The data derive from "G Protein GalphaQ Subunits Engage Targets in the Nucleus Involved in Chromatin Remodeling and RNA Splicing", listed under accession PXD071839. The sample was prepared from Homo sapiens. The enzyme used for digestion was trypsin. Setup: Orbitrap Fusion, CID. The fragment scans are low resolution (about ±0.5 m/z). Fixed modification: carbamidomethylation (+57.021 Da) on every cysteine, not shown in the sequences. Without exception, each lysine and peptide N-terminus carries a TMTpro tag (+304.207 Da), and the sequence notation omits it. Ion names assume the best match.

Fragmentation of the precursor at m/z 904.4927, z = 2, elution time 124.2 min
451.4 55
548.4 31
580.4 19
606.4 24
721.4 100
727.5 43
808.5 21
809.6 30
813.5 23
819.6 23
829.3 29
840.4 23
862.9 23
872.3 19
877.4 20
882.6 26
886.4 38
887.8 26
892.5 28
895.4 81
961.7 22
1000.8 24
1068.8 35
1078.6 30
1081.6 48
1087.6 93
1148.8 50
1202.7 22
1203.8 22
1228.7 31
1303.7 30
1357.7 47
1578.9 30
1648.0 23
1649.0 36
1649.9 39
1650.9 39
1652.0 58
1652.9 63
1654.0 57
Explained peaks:
451.4  y1
580.4  y2
727.5  y3
840.4  y4
1087.6  y6
1202.7  y7
1303.7  y8
606.4  b3
721.4  b4
808.5  b5
1081.6  b7
1228.7  b8
1357.7  b9
895.4  prec-H2O 2+
Top hit: SLTDSCLFEK (confidence 99%)
Elemental formula: C67[13C]14H132N14[15N]4O25S | Calculated mass: 1806.9683 Da | Matched intensity: 43% | Bonds covered: 8 of 9 | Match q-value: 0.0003 | Species: Homo sapiens | Residues the ladder does not order: S1-L2